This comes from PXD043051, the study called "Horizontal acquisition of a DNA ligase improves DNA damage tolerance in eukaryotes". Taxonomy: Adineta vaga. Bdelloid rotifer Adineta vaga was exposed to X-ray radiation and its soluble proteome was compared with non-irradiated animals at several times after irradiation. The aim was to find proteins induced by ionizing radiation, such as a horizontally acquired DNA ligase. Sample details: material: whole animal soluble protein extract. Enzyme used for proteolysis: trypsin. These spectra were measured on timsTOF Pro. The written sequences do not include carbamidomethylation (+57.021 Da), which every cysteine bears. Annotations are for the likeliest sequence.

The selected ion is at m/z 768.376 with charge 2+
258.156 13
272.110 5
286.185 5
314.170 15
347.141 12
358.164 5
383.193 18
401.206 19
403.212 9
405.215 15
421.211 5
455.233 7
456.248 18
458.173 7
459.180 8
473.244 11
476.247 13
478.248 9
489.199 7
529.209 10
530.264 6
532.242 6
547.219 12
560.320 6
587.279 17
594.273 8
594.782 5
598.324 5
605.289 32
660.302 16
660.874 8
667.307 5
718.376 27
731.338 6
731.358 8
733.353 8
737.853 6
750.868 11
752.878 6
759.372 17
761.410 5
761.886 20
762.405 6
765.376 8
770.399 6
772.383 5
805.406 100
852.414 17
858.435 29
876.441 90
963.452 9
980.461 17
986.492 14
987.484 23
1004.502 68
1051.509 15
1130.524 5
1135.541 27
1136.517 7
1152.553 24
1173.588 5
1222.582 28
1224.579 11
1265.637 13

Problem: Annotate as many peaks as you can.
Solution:
y(3)+ +ETR	405.215
y(4)+ +A	476.247
y(5)+ +E	605.289
y(6)+ +L	718.376
y(7)+ +S	805.406
y(7)++	403.212
y(8)+ +A	876.441
y(9)+ +Q	1004.502
y(10)+ +M	1135.541
y(11)+ +S	1222.582
b(3)+ +ALE	314.170
b(4)+ +S	401.206
b(5)+ +M	532.242
b(6)+ +Q	660.302
b(7)+ +A	731.338
y(2)-H2O+	258.156
y(5)-H2O+	587.279
y(8)-H2O+	858.435
y(9)-H2O+	986.492
y(9)-NH3+	987.484
y(12)-H2O++	667.307
b(4)-H2O+	383.193
precursor-H2O++	759.372
internal SMQ	347.141

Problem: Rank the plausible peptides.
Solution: ALESMQASLEAETR [almost certain, 99%]

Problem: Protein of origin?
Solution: Myosin heavy chain (EDS130_LOCUS23763, A0A814UHK3, Adineta ricciae), residues 1628 to 1641 (not unique: other genes encoding it, 5).

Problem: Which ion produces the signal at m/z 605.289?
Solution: The peak at m/z 605.289 is y(5)+: the last 5 residues (EAETR), charge 1+.

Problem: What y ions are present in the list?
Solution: y3, y4, y5, y6, y7, y8, y9, y10 and y11.

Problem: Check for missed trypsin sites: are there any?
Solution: No.